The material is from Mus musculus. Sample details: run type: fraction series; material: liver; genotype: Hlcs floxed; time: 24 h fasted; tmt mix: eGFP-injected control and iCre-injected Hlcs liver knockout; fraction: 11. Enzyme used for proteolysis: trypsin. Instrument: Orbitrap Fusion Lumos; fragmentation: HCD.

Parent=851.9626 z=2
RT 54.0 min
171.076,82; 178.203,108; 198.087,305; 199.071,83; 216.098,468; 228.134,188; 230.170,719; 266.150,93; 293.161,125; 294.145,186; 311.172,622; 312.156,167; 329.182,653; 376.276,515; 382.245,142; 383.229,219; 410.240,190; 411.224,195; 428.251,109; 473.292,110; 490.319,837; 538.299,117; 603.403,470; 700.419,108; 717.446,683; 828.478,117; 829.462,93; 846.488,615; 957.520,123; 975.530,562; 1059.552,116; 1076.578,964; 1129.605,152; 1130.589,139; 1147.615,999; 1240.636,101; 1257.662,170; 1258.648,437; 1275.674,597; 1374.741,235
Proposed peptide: QSLVQATEENLNK[+229.1629], very strong
PTMs: a TMT 6/10/11-plex tag on K13; Elemental formula: C69[13C]4H124N19[15N]O26; Matched intensity: 92%; Bond coverage: 11 of 12; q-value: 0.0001; Source protein: Inter alpha-trypsin inhibitor, heavy chain 4 (Itih4, A6X935); Location: 324-336; Taxon: Mus musculus
Assignments:
376.276 y1
490.319 y2
603.403 y3
717.446 y4
846.488 y5
975.530 y6
1076.578 y7
1147.615 y8
1275.674 y9
1374.741 y10
216.098 b2
329.182 b3
428.251 b4
473.292 y2-NH3
700.419 y4-NH3
828.478 y5-H2O
829.462 y5-NH3
957.520 y6-H2O
1059.552 y7-NH3
1129.605 y8-H2O
1130.589 y8-NH3
1257.662 y9-H2O
1258.648 y9-NH3
198.087 b2-H2O
199.071 b2-NH3
311.172 b3-H2O
312.156 b3-NH3
410.240 b4-H2O
411.224 b4-NH3
538.299 b5-H2O
228.134 int(VQ)
230.170 whole tag